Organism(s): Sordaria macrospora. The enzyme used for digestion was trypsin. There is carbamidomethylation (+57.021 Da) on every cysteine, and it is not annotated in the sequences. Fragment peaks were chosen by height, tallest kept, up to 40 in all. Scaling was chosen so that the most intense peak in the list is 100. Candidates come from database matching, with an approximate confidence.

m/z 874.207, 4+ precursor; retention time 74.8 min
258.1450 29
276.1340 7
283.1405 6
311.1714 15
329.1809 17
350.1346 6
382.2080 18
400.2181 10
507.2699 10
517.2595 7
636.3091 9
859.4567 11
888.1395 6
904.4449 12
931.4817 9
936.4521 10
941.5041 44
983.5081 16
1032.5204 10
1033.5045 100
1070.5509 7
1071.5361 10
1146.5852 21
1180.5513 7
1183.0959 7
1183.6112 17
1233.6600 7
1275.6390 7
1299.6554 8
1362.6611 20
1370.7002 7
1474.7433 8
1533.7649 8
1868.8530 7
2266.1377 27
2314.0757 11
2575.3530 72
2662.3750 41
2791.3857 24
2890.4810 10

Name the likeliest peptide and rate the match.
1) SVAAAFGVESPIVSGFKEINKSELPSNVEGGAFR, 0.99

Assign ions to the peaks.
y10 1033.50, y24 2575.35, y25 2662.38, b3 258.15, y21 2266.14, y26 2791.39, y11 1146.59, y13 1362.66, b5-H2O 382.21, b4 329.18, b4-H2O 311.17, y16²⁺ 859.46, y9 936.45, b5 400.22, y27 2890.48, y5 507.27, y6 636.31, y22²⁺ 1183.10, y10²⁺ 517.26, internal AFG 276.13, y12 1275.64, y25³⁺ 888.14

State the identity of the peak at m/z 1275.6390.
m/z 1275.6390 is labelled y12, which refers to the last 12 residues (ELPSNVEGGAFR), charge 1+.

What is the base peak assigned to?
The signal at m/z 1033.5045 corresponds to y10, namely the last 10 residues (PSNVEGGAFR), charge 1+.

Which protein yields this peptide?
60S ribosomal protein L13 (SMACR_12601, A0A8S8ZXY5), residues 150 to 183.